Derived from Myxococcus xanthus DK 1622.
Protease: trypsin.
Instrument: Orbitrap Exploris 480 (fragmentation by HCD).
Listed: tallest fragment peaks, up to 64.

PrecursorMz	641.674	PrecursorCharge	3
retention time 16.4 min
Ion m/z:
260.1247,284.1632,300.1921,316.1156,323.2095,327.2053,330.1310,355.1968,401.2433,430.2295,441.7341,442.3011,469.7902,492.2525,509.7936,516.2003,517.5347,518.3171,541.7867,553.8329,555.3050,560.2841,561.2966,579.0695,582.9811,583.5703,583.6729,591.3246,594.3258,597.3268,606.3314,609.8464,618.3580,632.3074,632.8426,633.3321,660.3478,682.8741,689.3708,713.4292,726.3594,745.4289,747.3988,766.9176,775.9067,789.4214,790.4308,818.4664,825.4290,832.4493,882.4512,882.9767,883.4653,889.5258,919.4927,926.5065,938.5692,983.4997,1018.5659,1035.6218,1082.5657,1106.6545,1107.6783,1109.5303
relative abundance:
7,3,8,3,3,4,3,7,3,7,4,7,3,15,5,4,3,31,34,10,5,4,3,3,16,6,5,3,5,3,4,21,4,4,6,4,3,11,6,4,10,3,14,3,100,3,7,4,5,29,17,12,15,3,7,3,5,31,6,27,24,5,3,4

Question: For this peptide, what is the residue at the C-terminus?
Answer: Lysine, written K.

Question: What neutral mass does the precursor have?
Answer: M = (m/z − 1.00728) × 3 = 1922.000 Da.

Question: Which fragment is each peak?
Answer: 442.3011: y4; 713.4292: y7; 938.5692: y9; 469.7902: y9++; 1035.6218: y10; 518.3171: y10++; 1106.6545: y11; 553.8329: y11++; 618.3580: y12++; 682.8741: y13++; 747.3988: y14++; 775.9067: y15++; 832.4493: y16++; 555.3050: y16+++; 882.9767: y17++; 260.1247: b3; 430.2295: b5; 509.7936: y10-NH3++; 609.8464: y12-NH3++; 355.1968: b4-H2O; 316.1156: GEE internal; 323.2095: PPK internal; 330.1310: EEA internal; 594.3258: PPKEAA internal

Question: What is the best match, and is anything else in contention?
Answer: ASTLGEEEAPPKEAAPVVK (high, 99%)